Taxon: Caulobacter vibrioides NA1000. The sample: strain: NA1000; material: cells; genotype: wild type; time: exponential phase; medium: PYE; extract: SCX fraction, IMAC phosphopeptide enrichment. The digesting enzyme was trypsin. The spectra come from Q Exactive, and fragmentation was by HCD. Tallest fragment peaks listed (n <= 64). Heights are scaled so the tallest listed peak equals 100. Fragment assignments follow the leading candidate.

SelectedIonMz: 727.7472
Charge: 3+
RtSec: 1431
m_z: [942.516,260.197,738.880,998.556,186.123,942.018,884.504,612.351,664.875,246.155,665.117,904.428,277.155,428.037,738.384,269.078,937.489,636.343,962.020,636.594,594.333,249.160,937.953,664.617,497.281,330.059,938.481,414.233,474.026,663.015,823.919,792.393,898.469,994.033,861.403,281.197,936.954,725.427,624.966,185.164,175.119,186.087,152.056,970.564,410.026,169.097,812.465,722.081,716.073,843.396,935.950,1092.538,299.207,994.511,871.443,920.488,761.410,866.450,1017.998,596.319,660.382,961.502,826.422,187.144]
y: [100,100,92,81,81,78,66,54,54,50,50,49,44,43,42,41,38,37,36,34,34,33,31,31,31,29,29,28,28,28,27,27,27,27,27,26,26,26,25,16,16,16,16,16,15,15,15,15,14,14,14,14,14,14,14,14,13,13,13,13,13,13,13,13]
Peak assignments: 260.197 is y(2) +LK | 660.382 is y(6) | 970.564 is y(9) +PNV | 812.465 is y(15)++ | 884.504 is y(17)++ +GS | 942.018 is y(18)++ +D | 998.556 is y(19)++ +L | 186.123 is b(2) +GK | 299.207 is b(3) +L | 414.233 is b(4) +D | 761.410 is b(15)++ | 961.502 is b(19)++ | 169.097 is b(2)-NH3 | 281.197 is b(3)-H2O | 722.081 is parent-NH3+++ | 942.516 is y(18)++ isotope
First choice: GKLDGSSIRVPTPNVSVVDLK - 90%
Theoretical neutral mass: 2180.2165 Da
Precursor error: +1.5 ppm
Bonds covered: 7 of 20
Protein: Glyceraldehyde 3-phosphate dehydrogenase (CCNA_03358, A0A0H3CEP3)
Protein's organism: Caulobacter vibrioides
Neutral mass: 2180.220 Da
Residues whose order the peaks leave open: G1-K2, G5-S6, S7-T12, P13-V15, S16-D19, L20-K21